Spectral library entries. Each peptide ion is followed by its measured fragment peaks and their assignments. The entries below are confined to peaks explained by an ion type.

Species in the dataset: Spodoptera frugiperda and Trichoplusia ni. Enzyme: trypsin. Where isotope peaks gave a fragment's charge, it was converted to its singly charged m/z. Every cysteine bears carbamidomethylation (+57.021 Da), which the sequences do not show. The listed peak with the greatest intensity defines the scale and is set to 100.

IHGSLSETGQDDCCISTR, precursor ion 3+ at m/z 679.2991
251.150 23 b2
363.200 100 y3
395.205 12 b4
476.285 25 y4
508.283 18 b5
577.311 17 b6-H2O
595.327 15 b6
636.312 65 y5
706.349 18 b7-H2O
724.364 43 b7
796.349 56 y6
1026.398 96 y8
1211.477 15 y10
Certainty: 99%

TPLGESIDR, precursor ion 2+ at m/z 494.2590
171.113 18 a2
175.119 16 y1
181.097 7 b2-H2O
183.149 15 internal-PL-CO
199.108 17 b2
211.144 6 internal-PL
294.181 4 b3-H2O
312.189 4 b3
369.215 2 b4
395.210 2 y7^2
397.207 2 internal-PLGE
485.258 2 prec-H2O^2
490.260 12 y4
619.299 8 y5
676.327 100 y6
789.410 65 y7
886.463 71 y8
Certainty: 99%

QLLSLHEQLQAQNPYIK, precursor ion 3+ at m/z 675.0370
129.102 6 y1-H2O
130.086 6 y1-NH3
136.076 51 Y immonium
147.113 13 y1
200.103 7 internal-QA
214.155 37 a2
224.139 11 b2-H2O
242.150 12 b2
260.197 18 y2
261.125 11 internal-PY
337.701 8 b6-H2O^2
374.208 7 internal-PYI
520.315 87 y4
634.357 24 y5
743.398 31 b13-H2O^2
762.410 20 y6
803.435 28 b7-H2O
821.453 21 b7
833.453 95 y7
931.499 31 b8-H2O
932.482 100 b8-NH3
961.515 38 y8
1045.575 35 b9-NH3
1074.589 32 y9
1781.951 33 y15
Certainty: 99%